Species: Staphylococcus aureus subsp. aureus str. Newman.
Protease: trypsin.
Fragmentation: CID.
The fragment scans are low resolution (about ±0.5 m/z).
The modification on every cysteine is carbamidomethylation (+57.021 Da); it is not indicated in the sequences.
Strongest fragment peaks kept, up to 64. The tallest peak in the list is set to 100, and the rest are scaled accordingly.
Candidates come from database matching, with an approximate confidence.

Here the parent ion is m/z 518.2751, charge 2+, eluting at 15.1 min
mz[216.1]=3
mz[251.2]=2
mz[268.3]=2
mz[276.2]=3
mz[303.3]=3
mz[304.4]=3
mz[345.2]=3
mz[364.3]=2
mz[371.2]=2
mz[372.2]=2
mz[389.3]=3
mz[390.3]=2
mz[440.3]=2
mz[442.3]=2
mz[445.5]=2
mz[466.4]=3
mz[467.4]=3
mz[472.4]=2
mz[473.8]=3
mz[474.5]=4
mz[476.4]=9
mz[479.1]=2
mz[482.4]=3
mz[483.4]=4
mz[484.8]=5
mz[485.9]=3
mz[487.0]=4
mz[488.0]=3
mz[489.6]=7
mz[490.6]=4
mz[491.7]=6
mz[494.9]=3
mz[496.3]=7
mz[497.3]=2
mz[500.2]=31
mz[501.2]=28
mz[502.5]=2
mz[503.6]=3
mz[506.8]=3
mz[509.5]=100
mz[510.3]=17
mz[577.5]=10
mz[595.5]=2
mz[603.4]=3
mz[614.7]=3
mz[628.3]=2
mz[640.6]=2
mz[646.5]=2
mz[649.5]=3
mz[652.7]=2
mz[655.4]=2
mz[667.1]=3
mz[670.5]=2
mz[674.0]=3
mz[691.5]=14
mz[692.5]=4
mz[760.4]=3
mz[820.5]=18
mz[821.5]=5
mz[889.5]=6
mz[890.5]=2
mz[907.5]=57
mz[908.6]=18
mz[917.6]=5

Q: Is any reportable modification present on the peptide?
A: No, none to report.

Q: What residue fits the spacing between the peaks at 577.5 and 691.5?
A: Delta = 114.0; match: asparagine (N) (residue mass 114.0).

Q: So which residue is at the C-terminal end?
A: Arginine [R].

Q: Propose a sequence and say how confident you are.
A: KSENTSITR 99%

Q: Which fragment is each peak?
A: 216.1: b2 | 276.2: y2 | 345.2: b3 | 389.3: y3 | 442.3: b4-NH3 | 476.4: y4 | 509.5: p-H2O 2+ | 577.5: y5 | 691.5: y6 | 692.5: y6 isotope | 760.4: b7 | 820.5: y7 | 821.5: y7 isotope | 889.5: y8-H2O | 907.5: y8 | 908.6: y8 isotope

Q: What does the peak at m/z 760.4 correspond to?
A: Peak m/z 760.4 -> b7: the first 7 residues (KSENTSI), charge 1+.

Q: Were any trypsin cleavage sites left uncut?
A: 1 found, after K1.